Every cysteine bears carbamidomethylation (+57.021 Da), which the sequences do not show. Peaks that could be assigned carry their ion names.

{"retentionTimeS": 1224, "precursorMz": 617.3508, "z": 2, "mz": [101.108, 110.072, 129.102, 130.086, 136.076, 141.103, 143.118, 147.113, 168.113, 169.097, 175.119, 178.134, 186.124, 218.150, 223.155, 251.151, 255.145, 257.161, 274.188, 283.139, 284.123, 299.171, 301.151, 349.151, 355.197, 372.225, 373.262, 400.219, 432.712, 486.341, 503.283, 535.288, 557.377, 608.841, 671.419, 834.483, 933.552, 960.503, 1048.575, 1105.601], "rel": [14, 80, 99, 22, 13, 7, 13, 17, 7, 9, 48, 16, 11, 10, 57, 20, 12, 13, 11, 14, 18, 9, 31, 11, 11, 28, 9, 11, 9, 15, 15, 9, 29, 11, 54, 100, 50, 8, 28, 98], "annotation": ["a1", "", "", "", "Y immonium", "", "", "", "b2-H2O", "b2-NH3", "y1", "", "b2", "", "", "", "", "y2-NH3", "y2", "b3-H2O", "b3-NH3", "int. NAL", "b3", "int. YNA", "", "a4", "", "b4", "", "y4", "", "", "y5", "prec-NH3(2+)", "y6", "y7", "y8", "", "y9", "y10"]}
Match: KGDVYNALVVR (confident)
Monoisotopic mass: 1232.6877 Da
Error: -0.5 ppm
Intensity explained: 60%
Bond coverage: 9 of 10
Measured neutral mass: 1232.687 Da

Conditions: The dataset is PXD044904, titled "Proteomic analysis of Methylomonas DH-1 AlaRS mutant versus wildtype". Sample: Methylomonas sp. Sample conditions: strain: DH-1; material: cells; medium: nitrate mineral salts medium with 20% methane. The enzyme used for digestion was trypsin. The mass spectrometer used was Q Exactive Plus, with HCD as the fragmentation method.